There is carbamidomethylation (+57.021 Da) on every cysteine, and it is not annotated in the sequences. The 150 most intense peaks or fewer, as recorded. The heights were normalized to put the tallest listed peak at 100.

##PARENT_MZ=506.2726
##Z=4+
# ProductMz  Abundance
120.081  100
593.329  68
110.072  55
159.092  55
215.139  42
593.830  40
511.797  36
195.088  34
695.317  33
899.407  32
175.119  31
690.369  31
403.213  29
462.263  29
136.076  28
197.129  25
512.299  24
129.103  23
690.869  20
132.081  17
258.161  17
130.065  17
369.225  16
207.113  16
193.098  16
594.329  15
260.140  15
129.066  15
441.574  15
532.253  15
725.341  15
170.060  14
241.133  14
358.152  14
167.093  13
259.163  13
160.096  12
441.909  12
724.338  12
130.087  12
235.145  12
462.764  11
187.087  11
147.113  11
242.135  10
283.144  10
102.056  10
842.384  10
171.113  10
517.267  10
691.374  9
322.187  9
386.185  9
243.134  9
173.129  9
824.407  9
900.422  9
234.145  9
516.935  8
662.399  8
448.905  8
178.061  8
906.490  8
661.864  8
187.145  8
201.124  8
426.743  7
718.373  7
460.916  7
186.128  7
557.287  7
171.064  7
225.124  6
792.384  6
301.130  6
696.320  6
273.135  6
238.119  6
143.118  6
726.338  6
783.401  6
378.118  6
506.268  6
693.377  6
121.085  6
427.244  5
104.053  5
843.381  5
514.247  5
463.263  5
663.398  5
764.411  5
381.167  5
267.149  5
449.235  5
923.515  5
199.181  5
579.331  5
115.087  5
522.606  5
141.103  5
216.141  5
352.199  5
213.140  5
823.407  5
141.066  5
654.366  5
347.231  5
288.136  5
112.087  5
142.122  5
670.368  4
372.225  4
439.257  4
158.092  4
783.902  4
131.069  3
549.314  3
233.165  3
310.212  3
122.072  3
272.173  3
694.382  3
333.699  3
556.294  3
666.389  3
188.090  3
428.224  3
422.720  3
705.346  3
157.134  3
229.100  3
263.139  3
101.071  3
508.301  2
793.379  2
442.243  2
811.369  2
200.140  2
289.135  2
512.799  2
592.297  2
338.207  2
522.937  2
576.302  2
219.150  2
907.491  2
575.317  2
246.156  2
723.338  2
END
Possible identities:
- ELITWGHYVAAANARPPR	confident, 99%
PTMs: none; Bond coverage: 12 of 17; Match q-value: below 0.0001; From protein: Pyruvate decarboxylase (cfp, P33287); Protein's organism: Neurospora crassa; Measured neutral mass: 2021.061 Da; Order not fixed by the main ion series: E1-L2, A11-R15
Interpreted peaks: [(102.056, "a1"), (110.072, "H immonium"), (112.087, "R-NH3 immonium"), (136.076, "Y immonium"), (158.092, "y1-NH3"), (159.092, "W immonium"), (160.096, "W immonium M+1"), (175.119, "y1"), (215.139, "a2"), (216.141, "a2 M+1"), (225.124, "b2-H2O"), (243.134, "b2"), (272.173, "y2"), (338.207, "b3-H2O"), (352.199, "y3-NH3"), (358.152, "GHY internal"), (369.225, "y3"), (381.167, "WGH internal"), (426.743, "y8²⁺"), (427.244, "y8²⁺ M+1"), (439.257, "b4-H2O"), (441.574, "y12³⁺"), (441.909, "y12³⁺ M+1"), (442.243, "y12³⁺ M+2"), (462.263, "y9²⁺"), (462.764, "y9²⁺ M+1"), (463.263, "y9²⁺ M+2"), (508.301, "y4-NH3"), (511.797, "y10²⁺"), (512.299, "y10²⁺ M+1"), (512.799, "y10²⁺ M+2"), (522.606, "y14³⁺"), (522.937, "y14³⁺ M+1"), (556.294, "y15³⁺"), (579.331, "y5-NH3"), (593.329, "y11²⁺"), (593.830, "y11²⁺ M+1"), (594.329, "y11²⁺ M+2"), (661.864, "y12²⁺"), (690.369, "y13²⁺"), (690.869, "y13²⁺ M+1"), (691.374, "y13²⁺ M+2"), (693.377, "y6-NH3"), (694.382, "y6-NH3 M+1"), (705.346, "b13-NH3²⁺"), (764.411, "y7-NH3"), (783.401, "y14²⁺"), (783.902, "y14²⁺ M+1"), (906.490, "y9-NH3"), (907.491, "y9-NH3 M+1"), (923.515, "y9")]

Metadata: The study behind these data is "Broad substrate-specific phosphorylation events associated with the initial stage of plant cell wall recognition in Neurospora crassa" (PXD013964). Organism: Neurospora crassa. The sample: strain: FGSC 2489; genotype: wild type; medium: Vogel's salts, pre-grown on 2% sucrose; treatment: D-galacturonic acid + L-rhamnose; dose: 1 mM each; time: 2 minute. Protein digestion was performed with trypsin. Which instrument? Q Exactive.